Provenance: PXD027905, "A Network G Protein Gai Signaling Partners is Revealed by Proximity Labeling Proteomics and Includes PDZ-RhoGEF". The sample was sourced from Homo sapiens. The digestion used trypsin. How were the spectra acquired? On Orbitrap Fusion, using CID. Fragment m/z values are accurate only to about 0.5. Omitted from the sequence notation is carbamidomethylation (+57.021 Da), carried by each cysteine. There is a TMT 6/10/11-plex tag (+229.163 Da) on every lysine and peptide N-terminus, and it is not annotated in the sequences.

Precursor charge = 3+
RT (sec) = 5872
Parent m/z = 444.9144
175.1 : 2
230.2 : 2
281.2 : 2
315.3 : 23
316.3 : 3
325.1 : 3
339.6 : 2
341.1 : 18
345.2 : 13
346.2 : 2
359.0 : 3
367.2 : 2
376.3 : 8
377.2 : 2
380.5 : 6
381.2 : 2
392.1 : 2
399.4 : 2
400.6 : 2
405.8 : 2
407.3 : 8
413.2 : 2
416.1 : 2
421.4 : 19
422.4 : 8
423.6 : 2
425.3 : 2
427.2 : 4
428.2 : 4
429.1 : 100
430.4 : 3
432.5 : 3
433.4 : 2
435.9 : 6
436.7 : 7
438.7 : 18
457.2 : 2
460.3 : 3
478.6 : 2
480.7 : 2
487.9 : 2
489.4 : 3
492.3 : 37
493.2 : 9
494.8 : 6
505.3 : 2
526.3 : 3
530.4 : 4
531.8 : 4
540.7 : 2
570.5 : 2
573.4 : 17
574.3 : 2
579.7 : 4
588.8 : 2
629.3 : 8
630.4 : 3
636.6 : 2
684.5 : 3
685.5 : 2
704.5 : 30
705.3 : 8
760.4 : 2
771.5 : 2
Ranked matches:
1. ETLMHFAVR (secure, 99%)
PTMs: only the fixed ones
Chemical formula: C57[13C]4H98N15[15N]O15S
Theoretical neutral mass: 1331.7223 Da
Bond coverage: 6 of 8
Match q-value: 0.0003
Order not fixed by the main ion series: A7-R9
Annotation: 345.2 is y(3), 492.3 is y(4), 629.3 is y(5), 315.3 is y(5)(2+), 760.4 is y(6), 487.9 is y(8)(2+), 460.3 is b(2), 573.4 is b(3), 704.5 is b(4), 421.4 is b(5)(2+), 494.8 is b(6)(2+), 493.2 is y(4) M+1, 574.3 is b(3) M+1, 630.4 is y(5) M+1, 705.3 is b(4) M+1